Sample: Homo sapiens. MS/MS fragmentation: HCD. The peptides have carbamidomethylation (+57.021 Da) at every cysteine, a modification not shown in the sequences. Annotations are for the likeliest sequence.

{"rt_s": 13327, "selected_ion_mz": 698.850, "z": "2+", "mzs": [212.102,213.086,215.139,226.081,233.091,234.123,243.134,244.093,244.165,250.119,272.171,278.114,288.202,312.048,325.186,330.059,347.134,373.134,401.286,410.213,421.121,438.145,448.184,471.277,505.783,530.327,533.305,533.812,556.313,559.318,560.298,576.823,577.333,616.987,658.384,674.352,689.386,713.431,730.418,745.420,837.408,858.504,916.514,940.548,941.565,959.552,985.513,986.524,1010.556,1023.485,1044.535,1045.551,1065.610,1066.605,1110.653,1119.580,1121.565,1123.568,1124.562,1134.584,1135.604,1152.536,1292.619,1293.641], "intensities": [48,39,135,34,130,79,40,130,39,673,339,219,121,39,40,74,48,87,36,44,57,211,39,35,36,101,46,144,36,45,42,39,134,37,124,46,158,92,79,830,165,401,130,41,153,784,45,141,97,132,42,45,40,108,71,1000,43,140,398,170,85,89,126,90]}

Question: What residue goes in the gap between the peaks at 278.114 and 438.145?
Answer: The interval measures 160.031 and matches cysteine (C) with carbamidomethylation, residue mass 160.031.

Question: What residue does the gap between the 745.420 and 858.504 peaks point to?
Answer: A residue mass of 113.084, that of leucine or isoleucine (L/I), matches the observed gap of 113.084.

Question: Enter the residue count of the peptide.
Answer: 11 residues in total.

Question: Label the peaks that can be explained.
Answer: [(288.202, "y2 +LR"), (401.286, "y3 +I"), (530.327, "y4 +E"), (658.384, "y5 +Q"), (745.420, "y6 +S"), (858.504, "y7 +L"), (959.552, "y8 +T"), (1119.580, "y9 +C"), (560.298, "y9^2"), (278.114, "b2 +NY"), (438.145, "b3 +C"), (471.277, "y8-18^2"), (421.121, "b3-17"), (250.119, "a2"), (215.139, "int(TL)"), (243.134, "int(EI)")]

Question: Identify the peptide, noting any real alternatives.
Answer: NYCTLSQEILR
How sure: firm
Other candidates: nothing close